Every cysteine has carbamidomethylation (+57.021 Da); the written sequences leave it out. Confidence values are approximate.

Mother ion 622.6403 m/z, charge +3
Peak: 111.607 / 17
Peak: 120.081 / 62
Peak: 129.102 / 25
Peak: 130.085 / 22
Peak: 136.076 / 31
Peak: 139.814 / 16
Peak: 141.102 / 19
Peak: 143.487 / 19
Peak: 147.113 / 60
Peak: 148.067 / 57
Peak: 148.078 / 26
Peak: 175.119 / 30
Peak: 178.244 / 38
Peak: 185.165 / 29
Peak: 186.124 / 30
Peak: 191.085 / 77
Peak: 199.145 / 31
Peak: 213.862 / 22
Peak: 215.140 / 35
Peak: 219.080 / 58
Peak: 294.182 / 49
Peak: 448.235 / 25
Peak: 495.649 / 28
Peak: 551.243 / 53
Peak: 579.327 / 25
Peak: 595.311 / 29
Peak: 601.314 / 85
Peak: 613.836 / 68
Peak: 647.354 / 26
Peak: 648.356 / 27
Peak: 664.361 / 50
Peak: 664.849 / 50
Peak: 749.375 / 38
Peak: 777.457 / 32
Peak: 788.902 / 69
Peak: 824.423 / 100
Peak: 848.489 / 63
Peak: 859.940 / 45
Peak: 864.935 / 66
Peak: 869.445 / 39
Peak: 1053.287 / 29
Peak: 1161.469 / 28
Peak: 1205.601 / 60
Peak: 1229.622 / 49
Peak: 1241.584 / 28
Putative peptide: unknown
Measured neutral mass: 1864.899 Da

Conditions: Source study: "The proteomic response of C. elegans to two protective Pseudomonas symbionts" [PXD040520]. The sample material stems from Caenorhabditis elegans. The study asks how two protective Pseudomonas isolates from the natural C. elegans microbiota change the host proteome. Wild-type worms were raised on peptone-free medium plates with lawns of P. lurida MYb11, P. fluorescens MYb115 or the control E. coli OP50, and were harvested as young adults, with four biological replicates per diet. Recorded for this sample: material: whole body; genotype: wild type; treatment: Escherichia coli OP50 (control); time: 12 h post L4 (young adult); medium: peptone-free medium plates. For digestion, trypsin was used. These are HCD spectra acquired on Orbitrap Fusion Lumos.